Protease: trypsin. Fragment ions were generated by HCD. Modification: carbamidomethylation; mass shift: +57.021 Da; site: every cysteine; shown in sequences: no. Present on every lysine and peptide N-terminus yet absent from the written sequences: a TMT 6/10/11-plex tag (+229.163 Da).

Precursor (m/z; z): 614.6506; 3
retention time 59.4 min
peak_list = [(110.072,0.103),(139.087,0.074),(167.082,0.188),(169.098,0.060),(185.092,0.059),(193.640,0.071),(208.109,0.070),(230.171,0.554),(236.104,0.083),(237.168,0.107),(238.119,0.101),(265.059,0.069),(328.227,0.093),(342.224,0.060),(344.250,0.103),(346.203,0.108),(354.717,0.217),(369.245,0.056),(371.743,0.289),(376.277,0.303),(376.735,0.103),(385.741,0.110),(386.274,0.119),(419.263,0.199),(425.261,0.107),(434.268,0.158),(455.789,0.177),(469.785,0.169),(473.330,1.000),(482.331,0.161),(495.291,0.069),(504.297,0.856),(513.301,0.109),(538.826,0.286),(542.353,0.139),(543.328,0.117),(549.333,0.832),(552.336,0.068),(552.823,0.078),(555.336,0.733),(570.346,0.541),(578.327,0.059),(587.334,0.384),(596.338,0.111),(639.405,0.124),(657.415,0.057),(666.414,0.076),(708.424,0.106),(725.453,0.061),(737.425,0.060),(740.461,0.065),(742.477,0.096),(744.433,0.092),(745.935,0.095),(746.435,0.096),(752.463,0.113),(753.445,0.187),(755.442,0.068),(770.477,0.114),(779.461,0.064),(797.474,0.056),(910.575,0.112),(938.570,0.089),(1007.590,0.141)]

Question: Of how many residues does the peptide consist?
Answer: 12 residues in total.

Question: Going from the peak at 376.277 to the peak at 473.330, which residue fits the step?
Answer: Here the gap is 97.053, a match for proline (P) with its residue mass of 97.053.

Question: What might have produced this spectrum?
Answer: RLPSSPAS[Phospho]PS[Phospho]PK - very strong

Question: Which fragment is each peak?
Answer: {"473.330": "y2", "504.297": "b8-H3PO4^2+", "230.171": "cleaved tag", "376.277": "y1", "753.445": "b5-NH3", "469.785": "b7^2+", "482.331": "b2-NH3", "434.268": "b6^2+", "1007.590": "b8-H3PO4", "542.353": "y3-H3PO4", "639.405": "y4-H3PO4", "386.274": "b1", "770.477": "b5", "752.463": "b5-H2O", "910.575": "a7", "385.741": "b5^2+", "237.168": "y2^2+", "425.261": "b6-H2O^2+", "376.735": "b5-H2O^2+", "742.477": "a5", "938.570": "b7", "552.823": "b9-H3PO4^2+", "666.414": "b4-NH3", "193.640": "b1^2+", "342.224": "b4^2+"}